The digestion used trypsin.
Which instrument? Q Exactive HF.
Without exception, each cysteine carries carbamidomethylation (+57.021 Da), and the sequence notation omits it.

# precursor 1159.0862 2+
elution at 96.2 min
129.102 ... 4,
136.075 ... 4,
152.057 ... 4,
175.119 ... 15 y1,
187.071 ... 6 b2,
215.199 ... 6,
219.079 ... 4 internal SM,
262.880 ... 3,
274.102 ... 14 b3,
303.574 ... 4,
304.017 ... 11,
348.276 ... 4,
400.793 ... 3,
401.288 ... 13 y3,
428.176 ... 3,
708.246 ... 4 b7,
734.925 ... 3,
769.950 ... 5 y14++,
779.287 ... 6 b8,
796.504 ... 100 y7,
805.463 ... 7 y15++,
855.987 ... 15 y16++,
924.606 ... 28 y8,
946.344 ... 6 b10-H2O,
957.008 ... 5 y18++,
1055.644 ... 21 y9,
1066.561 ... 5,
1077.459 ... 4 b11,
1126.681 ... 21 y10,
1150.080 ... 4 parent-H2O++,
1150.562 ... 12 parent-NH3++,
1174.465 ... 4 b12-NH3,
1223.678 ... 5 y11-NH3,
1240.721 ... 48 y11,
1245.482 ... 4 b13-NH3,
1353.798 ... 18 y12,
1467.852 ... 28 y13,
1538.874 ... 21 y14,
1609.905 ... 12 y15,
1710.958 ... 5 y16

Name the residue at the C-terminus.
Arginine [R].

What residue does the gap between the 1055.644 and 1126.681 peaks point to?
Between the peaks lies a gap of 71.037, matching alanine (A), for which the residue mass is 71.037.

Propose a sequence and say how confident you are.
GESMSDTAANLNAMKPNAIIIR [0.99]